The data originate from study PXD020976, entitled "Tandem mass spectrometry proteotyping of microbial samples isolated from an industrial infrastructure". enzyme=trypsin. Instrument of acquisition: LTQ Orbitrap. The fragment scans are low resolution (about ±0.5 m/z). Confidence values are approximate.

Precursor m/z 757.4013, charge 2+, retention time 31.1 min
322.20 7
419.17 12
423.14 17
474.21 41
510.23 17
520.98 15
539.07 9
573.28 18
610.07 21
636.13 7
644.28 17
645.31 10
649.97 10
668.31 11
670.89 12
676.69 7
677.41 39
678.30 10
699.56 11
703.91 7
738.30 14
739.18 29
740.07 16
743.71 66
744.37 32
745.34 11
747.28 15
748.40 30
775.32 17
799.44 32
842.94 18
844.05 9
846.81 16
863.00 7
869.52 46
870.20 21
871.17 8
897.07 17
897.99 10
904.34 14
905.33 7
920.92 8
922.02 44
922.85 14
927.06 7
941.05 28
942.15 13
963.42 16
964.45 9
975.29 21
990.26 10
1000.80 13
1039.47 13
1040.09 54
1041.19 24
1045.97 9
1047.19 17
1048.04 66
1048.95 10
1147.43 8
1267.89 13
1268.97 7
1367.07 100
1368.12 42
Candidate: (-17.03)-QIAATAAEMAVDLVK
Est. probability: 0.99
Modified residues: cyclisation to pyroglutamate on the N-terminus | Chemical formula: C66H112N16O22S | Theoretical neutral mass: 1512.7858 Da | Precursor mass error: +1.5 ppm | Explained intensity: 23% | Bond coverage: 7 of 14 | From protein: D-xylose-binding periplasmic protein (xylF, A0A1C0XEN6) | Residues: 272-286
Ions assigned:
322.20 7 unknown
419.17 12 unknown
423.14 17 unknown
474.21 41 y4
510.23 17 unknown
520.98 15 b6-H2O
539.07 9 b6
573.28 18 y5
610.07 21 b7
636.13 7 y13-H2O^2
644.28 17 y6
645.31 10 unknown
649.97 10 unknown
668.31 11 unknown
670.89 12 unknown
676.69 7 unknown
677.41 39 unknown
678.30 10 unknown
699.56 11 unknown
703.91 7 unknown
738.30 14 unknown
739.18 29 b8
740.07 16 b8 M+1
743.71 66 unknown
744.37 32 unknown
745.34 11 unknown
747.28 15 unknown
748.40 30 prec-H2O^2
775.32 17 y7
799.44 32 unknown
842.94 18 unknown
844.05 9 unknown
846.81 16 unknown
863.00 7 unknown
869.52 46 unknown
870.20 21 b9
871.17 8 b9 M+1
897.07 17 unknown
897.99 10 unknown
904.34 14 y8
905.33 7 y8 M+1
920.92 8 unknown
922.02 44 unknown
922.85 14 unknown
927.06 7 unknown
941.05 28 unknown
942.15 13 unknown
963.42 16 unknown
964.45 9 unknown
975.29 21 y9
990.26 10 unknown
1000.80 13 unknown
1039.47 13 unknown
1040.09 54 unknown
1041.19 24 unknown
1045.97 9 unknown
1047.19 17 unknown
1048.04 66 unknown
1048.95 10 unknown
1147.43 8 y11
1267.89 13 unknown
1268.97 7 unknown
1367.07 100 unknown
1368.12 42 unknown